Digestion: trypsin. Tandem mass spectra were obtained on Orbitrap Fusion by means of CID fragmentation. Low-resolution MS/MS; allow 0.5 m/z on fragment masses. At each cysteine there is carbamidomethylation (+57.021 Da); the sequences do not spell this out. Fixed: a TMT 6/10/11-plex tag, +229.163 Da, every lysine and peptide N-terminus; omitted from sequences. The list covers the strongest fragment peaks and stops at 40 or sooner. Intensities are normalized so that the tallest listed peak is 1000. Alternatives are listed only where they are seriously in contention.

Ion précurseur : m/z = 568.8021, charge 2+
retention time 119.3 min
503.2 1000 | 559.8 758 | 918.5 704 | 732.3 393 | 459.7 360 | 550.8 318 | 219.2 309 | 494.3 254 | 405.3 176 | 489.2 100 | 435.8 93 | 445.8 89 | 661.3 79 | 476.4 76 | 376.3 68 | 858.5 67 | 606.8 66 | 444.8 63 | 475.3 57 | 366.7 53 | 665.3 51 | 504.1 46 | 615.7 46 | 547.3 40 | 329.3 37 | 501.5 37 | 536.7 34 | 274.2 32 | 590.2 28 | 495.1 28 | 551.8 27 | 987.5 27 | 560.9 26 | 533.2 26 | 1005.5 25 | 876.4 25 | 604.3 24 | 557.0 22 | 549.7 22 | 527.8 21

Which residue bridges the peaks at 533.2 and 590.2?
Taking the difference yields 57.0, in agreement with glycine (G), residue mass 57.0.

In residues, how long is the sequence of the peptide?
Length: 9 residues.

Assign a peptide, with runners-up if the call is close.
VM[+15.9949]AGGAWSL (confidence 99%)

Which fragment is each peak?
219.2 -> y2, 329.3 -> b1, 405.3 -> y3, 533.2 -> y5, 547.3 -> b3, 559.8 -> p-18(2+), 590.2 -> y6, 604.3 -> b4, 732.3 -> b6, 918.5 -> b7, 987.5 -> b8-18, 1005.5 -> b8